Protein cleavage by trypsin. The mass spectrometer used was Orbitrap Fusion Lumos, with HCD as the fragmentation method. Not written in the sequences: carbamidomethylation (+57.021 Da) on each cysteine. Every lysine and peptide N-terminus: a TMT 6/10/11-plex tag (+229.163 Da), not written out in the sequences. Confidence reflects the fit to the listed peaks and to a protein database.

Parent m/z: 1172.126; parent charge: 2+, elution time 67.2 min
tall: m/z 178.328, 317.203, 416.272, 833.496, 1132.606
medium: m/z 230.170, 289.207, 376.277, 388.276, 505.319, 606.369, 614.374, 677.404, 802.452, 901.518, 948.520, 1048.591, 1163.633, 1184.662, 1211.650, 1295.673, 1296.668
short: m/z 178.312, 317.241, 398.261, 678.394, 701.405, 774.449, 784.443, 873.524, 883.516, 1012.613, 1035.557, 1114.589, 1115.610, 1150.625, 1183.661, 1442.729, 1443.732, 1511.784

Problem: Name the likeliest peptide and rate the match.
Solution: SVPTSTVFYPSDGVATEK
How sure: 0.99

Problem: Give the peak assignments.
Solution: 376.277 is y1; 505.319 is y2; 606.369 is y3; 677.404 is y4; 833.496 is y6; 948.520 is y7; 1035.557 is y8; 1132.606 is y9; 1295.673 is y10; 1442.729 is y11; 317.203 is b1; 416.272 is b2; 614.374 is b4; 701.405 is b5; 802.452 is b6; 901.518 is b7; 1048.591 is b8; 1211.650 is b9; 1114.589 is y9-H2O; 398.261 is b2-H2O; 784.443 is b6-H2O; 883.516 is b7-H2O; 289.207 is a1; 388.276 is a2; 873.524 is a7; 1183.661 is a9; 230.170 is cleaved tag; 1296.668 is y10 13C; 1443.732 is y11 13C

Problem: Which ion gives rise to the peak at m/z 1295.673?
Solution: m/z: 1295.673 | Ion: y10 | Description: the last 10 residues (YPSDGVATEK), charge 1+